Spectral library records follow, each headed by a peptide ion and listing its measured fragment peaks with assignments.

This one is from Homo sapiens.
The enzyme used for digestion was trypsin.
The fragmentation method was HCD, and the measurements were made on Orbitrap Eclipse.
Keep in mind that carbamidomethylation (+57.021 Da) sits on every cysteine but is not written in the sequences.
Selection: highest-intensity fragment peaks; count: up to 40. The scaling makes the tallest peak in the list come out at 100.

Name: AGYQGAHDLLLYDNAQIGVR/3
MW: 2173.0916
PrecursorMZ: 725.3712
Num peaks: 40
120.081 22
129.102 61
130.086 22
136.075 100 imm(Y)
147.113 33
157.133 40
166.061 28
185.128 34
229.037 27
235.119 58
331.208 25 y3
444.292 22 y4
515.766 25
566.291 24 y10-NH3^2
572.351 32 y5
574.245 33
643.386 34 y6
645.270 26
682.665 37
715.014 61
730.408 39
757.431 50 y7
758.363 96
759.353 52
770.330 22
800.336 23 b8
872.454 68 y8
883.412 26
885.406 31
893.472 66
894.456 26
898.425 26
913.411 71 b9
954.965 34
1026.498 89 b10
1035.521 73 y9
1040.527 22
1131.577 23 y10-NH3
1139.580 35 b11
1148.606 23 y10
Posterior probability: 99%